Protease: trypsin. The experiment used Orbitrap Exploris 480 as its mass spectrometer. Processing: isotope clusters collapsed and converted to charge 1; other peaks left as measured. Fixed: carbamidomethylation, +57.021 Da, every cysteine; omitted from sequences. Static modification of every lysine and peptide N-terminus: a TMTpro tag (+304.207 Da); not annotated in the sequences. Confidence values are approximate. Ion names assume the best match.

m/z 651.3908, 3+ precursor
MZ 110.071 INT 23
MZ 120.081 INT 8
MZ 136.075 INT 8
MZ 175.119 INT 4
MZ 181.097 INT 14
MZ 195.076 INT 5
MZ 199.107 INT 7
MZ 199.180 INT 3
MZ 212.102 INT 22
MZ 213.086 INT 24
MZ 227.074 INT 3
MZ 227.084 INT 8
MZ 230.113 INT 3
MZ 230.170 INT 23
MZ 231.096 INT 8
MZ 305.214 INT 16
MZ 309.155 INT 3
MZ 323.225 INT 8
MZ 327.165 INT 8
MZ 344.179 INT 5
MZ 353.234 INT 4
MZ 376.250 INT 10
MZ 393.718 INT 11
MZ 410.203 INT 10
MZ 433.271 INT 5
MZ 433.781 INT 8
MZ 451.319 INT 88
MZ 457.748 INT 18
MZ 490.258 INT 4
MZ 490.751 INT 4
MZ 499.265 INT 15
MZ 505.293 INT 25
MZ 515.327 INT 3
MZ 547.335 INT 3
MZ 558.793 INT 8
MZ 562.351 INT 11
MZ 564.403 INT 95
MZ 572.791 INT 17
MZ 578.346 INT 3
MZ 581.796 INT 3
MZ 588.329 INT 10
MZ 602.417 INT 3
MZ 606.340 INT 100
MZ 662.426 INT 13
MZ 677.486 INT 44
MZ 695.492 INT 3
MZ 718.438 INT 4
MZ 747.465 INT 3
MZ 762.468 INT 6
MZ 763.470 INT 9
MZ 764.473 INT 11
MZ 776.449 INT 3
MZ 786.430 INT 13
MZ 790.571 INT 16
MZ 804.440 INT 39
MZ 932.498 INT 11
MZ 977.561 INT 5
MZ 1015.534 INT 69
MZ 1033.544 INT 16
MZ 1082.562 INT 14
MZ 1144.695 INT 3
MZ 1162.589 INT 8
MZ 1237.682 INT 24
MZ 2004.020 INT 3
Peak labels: 181.10: int TP-H2O, 199.11: int TP, 212.10: int TQ-H2O, 213.09: int ET-H2O, 230.11: int TQ, 231.10: int ET, 305.21: cleaved tag, 309.16: int PTQ-H2O, 327.17: int PTQ, 344.18: int TEI, 376.25: b_1, 451.32: y_1, 505.29: b_2, 564.40: y_2, 578.35: a_3, 588.33: b_3-H2O, 606.34: b_3, 677.49: y_3, 776.45: a_5, 786.43: b_5-H2O, 790.57: y_4, 804.44: b_5, 932.50: b_6, 1015.53: b_7-H2O, 1033.54: b_7, 1162.59: b_8
Leading candidate: AETPTQTEIIIK
Conf.: 99%
Could also be: none found
Mods: only the fixed ones | Formula: C75[13C]14H152N16[15N]4O27 | Precursor error: +1.0 ppm | Intensity explained: 67% | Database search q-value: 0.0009 | Precursor neutral mass: 1951.151 Da | Residues whose order the peaks leave open: P4-T5